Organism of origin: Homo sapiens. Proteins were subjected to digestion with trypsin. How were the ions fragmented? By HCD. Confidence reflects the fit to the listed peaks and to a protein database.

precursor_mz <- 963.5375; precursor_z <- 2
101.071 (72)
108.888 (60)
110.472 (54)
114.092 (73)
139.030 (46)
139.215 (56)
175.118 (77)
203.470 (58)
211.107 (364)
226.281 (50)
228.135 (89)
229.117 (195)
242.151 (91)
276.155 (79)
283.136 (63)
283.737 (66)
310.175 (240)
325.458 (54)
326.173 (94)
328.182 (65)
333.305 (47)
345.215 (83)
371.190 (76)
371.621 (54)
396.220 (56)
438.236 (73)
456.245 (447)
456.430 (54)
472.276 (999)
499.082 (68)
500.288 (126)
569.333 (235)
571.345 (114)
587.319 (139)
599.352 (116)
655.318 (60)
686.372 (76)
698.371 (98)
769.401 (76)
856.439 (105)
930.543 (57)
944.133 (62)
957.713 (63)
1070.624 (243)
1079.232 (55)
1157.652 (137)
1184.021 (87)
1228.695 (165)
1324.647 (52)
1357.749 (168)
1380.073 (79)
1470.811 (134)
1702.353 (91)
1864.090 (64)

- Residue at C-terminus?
  Lysine, symbol K.

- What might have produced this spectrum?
  1. (ac)-VSVQLEASPAFLAVPVEK (confidence 0.90)

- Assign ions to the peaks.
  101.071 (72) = Q immonium
108.888 (60) = none
110.472 (54) = none
114.092 (73) = a1
139.030 (46) = none
139.215 (56) = none
175.118 (77) = none
203.470 (58) = none
211.107 (364) = b2-18
226.281 (50) = none
228.135 (89) = int. VQ
229.117 (195) = b2
242.151 (91) = int. QL
276.155 (79) = y2
283.136 (63) = none
283.737 (66) = none
310.175 (240) = b3-18
325.458 (54) = none
326.173 (94) = int. PVE
328.182 (65) = b3
333.305 (47) = none
345.215 (83) = none
371.190 (76) = int. QLE
371.621 (54) = none
396.220 (56) = none
438.236 (73) = b4-18
456.245 (447) = b4
456.430 (54) = none
472.276 (999) = y4
499.082 (68) = none
500.288 (126) = int. PAFLA
569.333 (235) = b5
571.345 (114) = y5
587.319 (139) = none
599.352 (116) = int. PAFLAV
655.318 (60) = none
686.372 (76) = none
698.371 (98) = b6
769.401 (76) = b7
856.439 (105) = b8
930.543 (57) = none
944.133 (62) = none
957.713 (63) = none
1070.624 (243) = y10
1079.232 (55) = none
1157.652 (137) = y11
1184.021 (87) = none
1228.695 (165) = y12
1324.647 (52) = none
1357.749 (168) = y13
1380.073 (79) = none
1470.811 (134) = y14
1702.353 (91) = none
1864.090 (64) = none